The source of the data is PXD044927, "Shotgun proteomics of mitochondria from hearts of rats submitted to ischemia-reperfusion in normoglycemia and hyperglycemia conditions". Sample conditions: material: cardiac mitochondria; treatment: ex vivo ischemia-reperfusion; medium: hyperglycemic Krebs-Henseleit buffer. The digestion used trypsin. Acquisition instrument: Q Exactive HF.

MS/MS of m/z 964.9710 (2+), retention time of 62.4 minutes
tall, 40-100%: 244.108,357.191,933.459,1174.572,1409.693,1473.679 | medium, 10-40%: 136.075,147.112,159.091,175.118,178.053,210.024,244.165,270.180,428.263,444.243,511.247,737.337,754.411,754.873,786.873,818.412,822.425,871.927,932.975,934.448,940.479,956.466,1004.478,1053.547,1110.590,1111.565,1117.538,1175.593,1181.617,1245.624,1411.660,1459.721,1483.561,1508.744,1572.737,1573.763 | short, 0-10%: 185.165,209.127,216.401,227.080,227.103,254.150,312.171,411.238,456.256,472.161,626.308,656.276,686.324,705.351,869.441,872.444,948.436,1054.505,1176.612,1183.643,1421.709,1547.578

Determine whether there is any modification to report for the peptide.
Yes. What should be reported: N-ethylmaleimide on C5 and oxidation on M11.

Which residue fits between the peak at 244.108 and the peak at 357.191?
The residue mass of leucine or isoleucine (L/I) is 113.084, which matches the gap of 113.083.

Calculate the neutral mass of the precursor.
1927.927 Da. Working: subtract the proton mass 1.00728 from the m/z, then multiply by 2.

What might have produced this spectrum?
WGLVC(nem)AGLADM(ox)ARPAEK
Confidence: high, 99%

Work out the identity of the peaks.
y1 147.11
immonium W 159.09
b2 244.11
internal-GLV 270.18
b3 357.19
a4 428.26
y4 444.24
b4 456.26
y13++ 737.34
y14-CH4SO++ 754.87
y14++ 786.87
y7 818.41
y8-CH4SO 869.44
y16++ 871.93
y8 933.46
y9-CH4SO 940.48
precursor-NH3++ 956.47
y9 1004.48
y11-CH4SO 1110.59
y11 1174.57
y12-CH4SO 1181.62
y12 1245.62
y13 1473.68
y14-CH4SO 1508.74
y14 1572.74

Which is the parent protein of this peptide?
Mitochondrial pyruvate carrier 2 (Mpc2, P38718), residues 50 to 66.

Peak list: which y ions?
y1, y4, y7, y8, y9, y11, y12, y13, y14 and y16.

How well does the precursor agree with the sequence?
That is an error of -0.5 ppm, since the calculated m/z is 964.9715.